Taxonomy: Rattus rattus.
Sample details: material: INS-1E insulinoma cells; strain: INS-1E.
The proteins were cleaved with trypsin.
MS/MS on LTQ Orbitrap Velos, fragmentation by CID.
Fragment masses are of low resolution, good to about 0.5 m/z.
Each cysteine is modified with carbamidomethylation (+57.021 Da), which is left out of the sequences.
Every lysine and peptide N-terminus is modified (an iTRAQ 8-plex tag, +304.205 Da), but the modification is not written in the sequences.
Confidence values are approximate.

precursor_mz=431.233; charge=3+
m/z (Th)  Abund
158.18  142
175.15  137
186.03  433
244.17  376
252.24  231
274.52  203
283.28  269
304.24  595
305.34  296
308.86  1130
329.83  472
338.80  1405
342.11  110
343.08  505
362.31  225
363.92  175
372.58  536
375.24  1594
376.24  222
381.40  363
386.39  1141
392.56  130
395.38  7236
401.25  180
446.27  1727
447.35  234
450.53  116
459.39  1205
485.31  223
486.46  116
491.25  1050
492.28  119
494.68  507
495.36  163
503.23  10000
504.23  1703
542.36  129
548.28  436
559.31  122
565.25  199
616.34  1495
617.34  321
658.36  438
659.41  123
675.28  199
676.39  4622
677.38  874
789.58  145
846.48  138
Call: GEGQLGAAER (high, 99%)
Modifications: only the fixed ones
Elemental formula: C46[13C]7H90N17[15N]O19
Monoisotopic mass: 1290.6835 Da
Intensity explained: 87%
Bond coverage: 8 of 9
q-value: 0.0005
Protein: Elongation factor 2 (Eef2, P05197)
Location: 240-249
Precursor neutral mass: 1290.677 Da
Peak identities:
304.24	y2
375.24	y3
446.27	y4
503.23	y5
252.24	y5^2+
616.34	y6
308.86	y6^2+
372.58	y7^2+
362.31	b1
491.25	b2
548.28	b3
676.39	b4
338.80	b4^2+
395.38	b5^2+
846.48	b6
459.39	b7^2+
658.36	b4-H2O
386.39	b5-H2O^2+
376.24	y3 isotope
447.35	y4 isotope
492.28	b2 isotope
504.23	y5 isotope
617.34	y6 isotope
659.41	b4-H2O isotope
677.38	b4 isotope